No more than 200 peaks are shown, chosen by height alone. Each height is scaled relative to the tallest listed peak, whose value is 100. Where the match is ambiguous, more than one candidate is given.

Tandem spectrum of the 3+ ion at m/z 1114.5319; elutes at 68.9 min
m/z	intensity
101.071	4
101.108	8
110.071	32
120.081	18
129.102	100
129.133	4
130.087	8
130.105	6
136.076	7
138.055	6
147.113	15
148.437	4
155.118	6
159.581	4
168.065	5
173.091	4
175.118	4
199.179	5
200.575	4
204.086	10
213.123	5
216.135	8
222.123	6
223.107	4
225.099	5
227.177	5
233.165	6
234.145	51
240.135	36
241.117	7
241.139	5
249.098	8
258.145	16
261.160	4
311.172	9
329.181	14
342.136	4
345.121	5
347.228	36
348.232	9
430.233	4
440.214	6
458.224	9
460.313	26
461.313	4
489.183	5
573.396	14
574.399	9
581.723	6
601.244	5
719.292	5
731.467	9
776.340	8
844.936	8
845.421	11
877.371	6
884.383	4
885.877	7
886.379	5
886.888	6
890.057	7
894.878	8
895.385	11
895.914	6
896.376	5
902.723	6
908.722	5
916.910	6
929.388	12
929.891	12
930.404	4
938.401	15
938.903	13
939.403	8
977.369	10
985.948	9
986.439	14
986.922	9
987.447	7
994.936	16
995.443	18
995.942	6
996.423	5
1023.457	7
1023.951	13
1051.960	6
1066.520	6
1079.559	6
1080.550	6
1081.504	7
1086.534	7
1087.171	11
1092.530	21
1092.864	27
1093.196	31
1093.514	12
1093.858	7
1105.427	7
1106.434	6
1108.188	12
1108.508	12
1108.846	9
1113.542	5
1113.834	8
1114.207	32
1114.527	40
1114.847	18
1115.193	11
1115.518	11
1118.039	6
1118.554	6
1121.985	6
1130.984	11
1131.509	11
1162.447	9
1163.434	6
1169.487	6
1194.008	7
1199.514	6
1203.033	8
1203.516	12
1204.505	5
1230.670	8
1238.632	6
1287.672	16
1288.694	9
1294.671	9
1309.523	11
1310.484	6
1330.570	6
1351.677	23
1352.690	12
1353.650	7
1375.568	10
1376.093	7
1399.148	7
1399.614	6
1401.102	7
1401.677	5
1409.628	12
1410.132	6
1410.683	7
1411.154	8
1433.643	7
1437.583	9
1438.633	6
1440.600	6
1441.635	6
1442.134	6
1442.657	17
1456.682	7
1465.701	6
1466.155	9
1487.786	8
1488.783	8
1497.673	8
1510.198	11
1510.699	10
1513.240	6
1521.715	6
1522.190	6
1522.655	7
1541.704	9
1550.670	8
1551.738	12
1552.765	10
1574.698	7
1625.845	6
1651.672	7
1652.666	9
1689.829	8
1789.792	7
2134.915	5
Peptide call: KEAESCDCLQGFQLTHSLGGGTGSGM(ox)GTLLISK (prob. 0.50) / KEAESCDCLQGFQLTHSLGGGTGSGM(ox)GTLLLSK (prob. 0.50)
These differ only by I and L, which have the same mass.
Precursor neutral mass: 3340.574 Da
Ion assignments, taking the likeliest candidate: 147.113 y1 +K, 234.145 y2 +S, 347.228 y3 +I, 460.313 y4 +L, 573.396 y5 +L, 731.467 y7 +GT, 1079.559 y11, 1294.671 y14 +GGT, 1351.677 y15 +G, 844.936 y18++ +HSL, 1238.632 y25++, 1399.148 y28++ +CDC, 258.145 b2 +KE, 329.181 b3 +A, 458.224 b4 +E, 1441.635 b29++, 129.102 y1-H2O, 130.087 y1-NH3, 216.135 y2-H2O, 1230.670 y14-CH4SO, 1080.550 y22-H2O++, 240.135 b2-H2O, 241.117 b2-NH3, 311.172 b3-H2O, 440.214 b4-H2O, 1376.093 b28-H2O++, 101.108 a1, 1093.196 prec-CH4SO+++, 1114.527 prec+++, 101.071 Q immonium, 110.071 H immonium, 120.081 F immonium, 130.105 y1-H2O iso1, 241.139 b2-H2O iso1, 348.232 y3 iso1, 461.313 y4 iso1, 574.399 y5 iso1, 1352.690 y15 iso1, 1442.134 b29++ iso1

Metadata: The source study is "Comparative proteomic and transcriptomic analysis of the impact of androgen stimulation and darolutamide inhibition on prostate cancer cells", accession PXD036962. Sample organism: Homo sapiens. The sample was digested using trypsin. Data were collected with HCD fragmentation on Q Exactive Plus.